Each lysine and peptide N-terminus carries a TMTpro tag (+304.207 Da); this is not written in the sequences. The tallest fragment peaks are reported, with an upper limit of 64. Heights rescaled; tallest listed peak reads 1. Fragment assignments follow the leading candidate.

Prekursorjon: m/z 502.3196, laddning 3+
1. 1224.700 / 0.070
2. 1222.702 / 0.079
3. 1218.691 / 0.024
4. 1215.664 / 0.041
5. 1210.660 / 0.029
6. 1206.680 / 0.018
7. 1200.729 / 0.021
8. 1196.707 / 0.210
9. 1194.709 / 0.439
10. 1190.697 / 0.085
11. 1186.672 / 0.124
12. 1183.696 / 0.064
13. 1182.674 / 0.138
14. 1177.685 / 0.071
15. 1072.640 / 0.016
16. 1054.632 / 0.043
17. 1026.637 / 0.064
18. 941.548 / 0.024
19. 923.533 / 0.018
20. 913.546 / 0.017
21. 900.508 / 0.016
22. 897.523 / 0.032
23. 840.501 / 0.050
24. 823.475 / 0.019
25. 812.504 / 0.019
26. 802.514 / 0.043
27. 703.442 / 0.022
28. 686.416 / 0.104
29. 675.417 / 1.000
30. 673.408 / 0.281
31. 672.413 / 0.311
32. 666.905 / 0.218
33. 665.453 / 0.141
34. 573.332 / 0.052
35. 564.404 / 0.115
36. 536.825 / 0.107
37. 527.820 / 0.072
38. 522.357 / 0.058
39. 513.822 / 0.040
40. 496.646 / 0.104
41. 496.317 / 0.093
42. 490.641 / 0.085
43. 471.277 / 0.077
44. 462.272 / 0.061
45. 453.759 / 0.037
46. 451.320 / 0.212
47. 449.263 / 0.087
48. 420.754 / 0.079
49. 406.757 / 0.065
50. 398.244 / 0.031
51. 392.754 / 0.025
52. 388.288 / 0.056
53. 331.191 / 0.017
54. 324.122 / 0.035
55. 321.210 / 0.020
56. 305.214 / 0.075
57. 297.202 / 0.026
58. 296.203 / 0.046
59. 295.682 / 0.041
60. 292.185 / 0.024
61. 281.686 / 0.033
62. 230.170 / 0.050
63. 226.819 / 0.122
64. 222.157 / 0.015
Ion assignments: y1 +K (451.32); y2 +I (564.40); y3 +T (665.45); y4 +H (802.51); b2^2 +RE (295.68); b3 +L (703.44); b4 +H (840.50); b4^2 (420.75); b5 +T (941.55); b5^2 (471.28); b6 +I (1054.63); b6^2 (527.82); y4-18^2 (392.75); y6-18^2 (513.82); b2-17 (573.33); b3-17 (686.42); b4-17 (823.48); b5-18 (923.53); b5-18^2 (462.27); a4 (812.50); a6 (1026.64); precursor-18^3 (496.32); precursor-17^3 (496.65); whole tag (305.21)
Putative peptide: RELHTIK
Probability: 99%
Modifications: only the fixed ones; Precursor error: -0.8 ppm; Intensity explained: 27%; Bonds covered: 5 of 6; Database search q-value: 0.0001; Precursor neutral mass: 1503.937 Da; Stretches of unproven order: R1-E2

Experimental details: Proteolysis was carried out with trypsin. The data come from Orbitrap Fusion Lumos.